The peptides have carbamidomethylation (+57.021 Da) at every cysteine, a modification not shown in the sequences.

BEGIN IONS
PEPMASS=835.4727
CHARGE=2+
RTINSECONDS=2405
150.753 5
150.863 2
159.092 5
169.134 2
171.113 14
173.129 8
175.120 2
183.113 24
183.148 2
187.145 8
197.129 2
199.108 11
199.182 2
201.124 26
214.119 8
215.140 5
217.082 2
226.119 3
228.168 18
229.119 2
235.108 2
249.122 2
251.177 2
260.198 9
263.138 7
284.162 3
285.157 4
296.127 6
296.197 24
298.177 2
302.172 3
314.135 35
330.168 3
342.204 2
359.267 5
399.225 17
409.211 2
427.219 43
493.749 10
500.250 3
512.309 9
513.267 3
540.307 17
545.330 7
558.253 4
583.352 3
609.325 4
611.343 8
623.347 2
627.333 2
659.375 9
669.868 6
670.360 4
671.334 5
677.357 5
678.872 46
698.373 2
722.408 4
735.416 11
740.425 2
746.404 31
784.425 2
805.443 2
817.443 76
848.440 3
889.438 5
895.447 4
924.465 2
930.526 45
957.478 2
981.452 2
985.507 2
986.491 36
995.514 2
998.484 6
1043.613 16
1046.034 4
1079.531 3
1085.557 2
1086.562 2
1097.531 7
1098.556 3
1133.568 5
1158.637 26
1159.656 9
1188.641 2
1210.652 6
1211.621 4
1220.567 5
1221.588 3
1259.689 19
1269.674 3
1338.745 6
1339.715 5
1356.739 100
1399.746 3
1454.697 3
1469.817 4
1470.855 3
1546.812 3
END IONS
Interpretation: VTIPTDLIASNGEVLK (0.99)
PTMs: none
Calculated monoisotopic mass: 1668.9298 Da
Error: +0.6 ppm
Explained intensity: 73%
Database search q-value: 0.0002
Measured neutral mass: 1668.931 Da
Ion assignments: 1356.74: y13; 817.44: y8; 678.87: y13 2+; 930.53: y9; 427.22: internal IPTD; 314.14: internal PTD; 746.40: y7; 201.12: b2; 1158.64: y11; 296.20: b3-H2O; 183.11: b2-H2O; 1259.69: y12; 540.31: internal PTDLI; 399.23: internal GEVL; 1043.61: y10; 171.11: internal PT-CO; 199.11: internal PT; 735.42: y14 2+; 260.20: y2; 659.38: y6; 512.31: b5; 187.15: internal TI-CO; 611.34: internal PTDLIA; 173.13: a2; 545.33: y5; 669.87: y13-H2O 2+; 296.13: internal PTD-H2O; 359.27: y3; 1339.72: y13-NH3; 215.14: internal TI; 1469.82: y14; 670.36: y13-NH3 2+; 722.41: b7-H2O; 609.33: b6-H2O; 330.17: internal TDL; 342.20: internal DLI; 197.13: internal TI-H2O; 217.08: internal TD; 740.43: b7; 229.12: internal DL; 627.33: b6

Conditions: The biological source of the sample is Equus caballus. The sample: material: seminal plasma. Digestion: trypsin. The instrument in this experiment was Q Exactive HF; ions were fragmented by HCD.